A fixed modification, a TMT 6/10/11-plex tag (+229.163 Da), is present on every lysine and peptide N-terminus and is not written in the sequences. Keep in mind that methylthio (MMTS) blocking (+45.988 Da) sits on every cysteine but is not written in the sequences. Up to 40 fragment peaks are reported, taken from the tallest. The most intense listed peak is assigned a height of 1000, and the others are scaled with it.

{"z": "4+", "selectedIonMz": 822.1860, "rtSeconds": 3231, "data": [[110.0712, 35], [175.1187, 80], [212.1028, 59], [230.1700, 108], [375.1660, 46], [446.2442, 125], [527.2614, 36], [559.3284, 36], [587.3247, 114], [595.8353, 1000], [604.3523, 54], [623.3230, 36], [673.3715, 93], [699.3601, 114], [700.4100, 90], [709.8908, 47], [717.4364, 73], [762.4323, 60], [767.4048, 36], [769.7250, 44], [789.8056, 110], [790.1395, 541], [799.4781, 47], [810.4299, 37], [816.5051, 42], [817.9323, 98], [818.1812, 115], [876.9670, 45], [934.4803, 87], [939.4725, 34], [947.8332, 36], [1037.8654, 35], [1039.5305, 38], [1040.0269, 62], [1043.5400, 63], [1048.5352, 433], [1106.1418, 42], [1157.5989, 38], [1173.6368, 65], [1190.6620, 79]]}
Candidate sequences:
1. TDLNHENLKGGDDLDPNYVLSSRVR 0.99
Elemental formula: C135[13C]8H231N39[15N]2O47 | Calculated mass: 3284.7155 Da | Mass error: -0.2 ppm | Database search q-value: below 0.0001 | Precursor neutral mass: 3284.715 Da | Residues whose order the peaks leave open: T1-D2, L8-K9, G10-D12, L14-D15, P16-N17, S21-V24
Peaks accounted for:
110.0712  imm H
175.1187  y1
212.1028  internal PN
230.1700  tag ion
375.1660  internal PNY
446.2442  b2
527.2614  b7(2+)
559.3284  b3
587.3247  y5-NH3
595.8353  y10(2+)
604.3523  y5
623.3230  b13(3+)
673.3715  b4
699.3601  b15(3+)
700.4100  y6-NH3
709.8908  y12(2+)
717.4364  y6
762.4323  b9(2+)
767.4048  y13(2+)
769.7250  b17(3+)
799.4781  y7-NH3
810.4299  b5
816.5051  y7
817.9323  prec-NH3(4+)
818.1812  prec-NH3(4+)+i
876.9670  b12(2+)
934.4803  b13(2+)
939.4725  b6
1037.8654  b24(3+)
1039.5305  b15-H2O(2+)
1040.0269  b15-NH3(2+)
1048.5352  b15(2+)
1173.6368  y10-NH3
1190.6620  y10

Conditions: Sampled organism(s): Mus musculus. Protease: trypsin. Instrument = Orbitrap Fusion Lumos.